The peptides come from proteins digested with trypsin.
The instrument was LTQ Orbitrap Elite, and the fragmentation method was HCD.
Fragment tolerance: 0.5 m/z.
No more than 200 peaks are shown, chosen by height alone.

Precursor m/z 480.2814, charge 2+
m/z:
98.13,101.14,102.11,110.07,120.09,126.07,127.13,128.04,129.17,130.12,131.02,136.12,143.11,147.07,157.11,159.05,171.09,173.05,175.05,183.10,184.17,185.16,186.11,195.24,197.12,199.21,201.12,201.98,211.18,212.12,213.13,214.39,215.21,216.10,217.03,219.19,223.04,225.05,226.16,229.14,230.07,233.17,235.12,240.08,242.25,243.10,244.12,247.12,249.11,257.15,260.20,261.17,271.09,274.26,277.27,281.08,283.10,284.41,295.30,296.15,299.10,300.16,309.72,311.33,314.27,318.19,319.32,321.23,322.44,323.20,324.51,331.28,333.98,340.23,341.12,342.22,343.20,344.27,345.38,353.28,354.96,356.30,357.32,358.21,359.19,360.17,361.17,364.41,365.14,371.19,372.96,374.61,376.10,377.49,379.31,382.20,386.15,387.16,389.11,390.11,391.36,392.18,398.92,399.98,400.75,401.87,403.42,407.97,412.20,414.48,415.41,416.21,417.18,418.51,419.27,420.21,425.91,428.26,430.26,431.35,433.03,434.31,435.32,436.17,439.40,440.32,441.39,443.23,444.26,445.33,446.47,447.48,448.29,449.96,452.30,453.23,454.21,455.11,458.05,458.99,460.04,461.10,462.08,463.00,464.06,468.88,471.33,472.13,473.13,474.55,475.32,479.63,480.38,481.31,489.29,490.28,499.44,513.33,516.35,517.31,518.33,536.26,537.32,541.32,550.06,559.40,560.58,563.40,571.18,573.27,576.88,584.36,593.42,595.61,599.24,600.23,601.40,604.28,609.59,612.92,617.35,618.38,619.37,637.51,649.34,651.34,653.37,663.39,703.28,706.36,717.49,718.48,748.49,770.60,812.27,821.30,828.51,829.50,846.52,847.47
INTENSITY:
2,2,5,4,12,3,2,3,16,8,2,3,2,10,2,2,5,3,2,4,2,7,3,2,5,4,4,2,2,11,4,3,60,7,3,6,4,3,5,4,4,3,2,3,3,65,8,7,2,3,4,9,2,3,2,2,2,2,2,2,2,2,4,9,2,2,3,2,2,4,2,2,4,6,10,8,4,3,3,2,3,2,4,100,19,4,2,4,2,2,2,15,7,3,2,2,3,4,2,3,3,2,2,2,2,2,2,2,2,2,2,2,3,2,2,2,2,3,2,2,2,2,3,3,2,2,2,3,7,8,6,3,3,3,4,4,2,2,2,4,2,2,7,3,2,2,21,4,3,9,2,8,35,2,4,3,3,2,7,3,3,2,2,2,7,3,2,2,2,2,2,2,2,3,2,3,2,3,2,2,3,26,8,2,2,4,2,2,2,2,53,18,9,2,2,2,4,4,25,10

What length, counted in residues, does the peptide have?
A total of 8 residues.

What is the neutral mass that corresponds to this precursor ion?
With 1.00728 as the proton mass, (m/z − 1.00728) × 2 = 958.548 Da.

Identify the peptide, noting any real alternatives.
IEVFLPNK, probability 99%

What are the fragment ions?
147.07 y1 | 261.17 y2 | 358.21 y3 | 618.38 y5 | 717.49 y6 | 846.52 y7 | 243.10 b2 | 342.22 b3 | 489.29 b4 | 129.17 y1-H2O | 341.12 y3-NH3 | 828.51 y7-H2O | 215.21 a2 | 120.09 immonium F | 359.19 y3 isotope | 619.37 y5 isotope | 718.48 y6 isotope | 847.47 y7 isotope

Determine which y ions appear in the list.
y1, y2, y3, y5, y6 and y7.

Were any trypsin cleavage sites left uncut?
No, none.

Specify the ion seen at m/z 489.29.
The signal at m/z 489.29 corresponds to b4, namely the first 4 residues (IEVF), charge 1+.